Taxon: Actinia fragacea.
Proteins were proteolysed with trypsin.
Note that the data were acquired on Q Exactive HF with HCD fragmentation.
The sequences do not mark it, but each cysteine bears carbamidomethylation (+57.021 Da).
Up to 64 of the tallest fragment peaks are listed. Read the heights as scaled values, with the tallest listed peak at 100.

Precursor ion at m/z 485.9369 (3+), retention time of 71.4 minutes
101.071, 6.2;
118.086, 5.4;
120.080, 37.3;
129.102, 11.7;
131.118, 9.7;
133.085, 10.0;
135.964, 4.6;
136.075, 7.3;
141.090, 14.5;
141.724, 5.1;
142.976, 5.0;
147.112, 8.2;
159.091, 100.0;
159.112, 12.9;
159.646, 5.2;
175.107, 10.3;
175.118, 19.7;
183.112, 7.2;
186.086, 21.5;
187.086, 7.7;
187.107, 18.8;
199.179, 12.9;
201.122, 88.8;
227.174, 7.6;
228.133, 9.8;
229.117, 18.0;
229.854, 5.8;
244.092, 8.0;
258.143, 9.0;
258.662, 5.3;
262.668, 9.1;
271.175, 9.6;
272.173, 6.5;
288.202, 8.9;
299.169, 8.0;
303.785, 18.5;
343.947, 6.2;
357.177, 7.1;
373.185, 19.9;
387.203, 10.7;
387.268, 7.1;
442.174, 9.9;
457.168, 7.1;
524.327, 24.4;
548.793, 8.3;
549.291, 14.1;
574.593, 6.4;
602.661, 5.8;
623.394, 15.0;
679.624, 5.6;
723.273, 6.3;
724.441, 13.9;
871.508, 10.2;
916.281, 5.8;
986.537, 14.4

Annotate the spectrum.
y1 +R at 175.118; y2 +L at 288.202; y3 +V at 387.268; y4 +H at 524.327; y4 2+ at 262.668; y5 +V at 623.394; y6 +T at 724.441; y7 +F at 871.508; y8 +D at 986.537; b2 +DL at 229.117; y2-NH3 at 271.175; y9-H2O 2+ at 548.793; y9-NH3 2+ at 549.291; a2 at 201.122; internal-LQD at 357.177; immonium Q at 101.071; immonium F at 120.080

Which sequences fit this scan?
* DLLQDFTVHVLR, 0.99

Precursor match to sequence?
Calc. m/z 485.9367, error +0.5 ppm.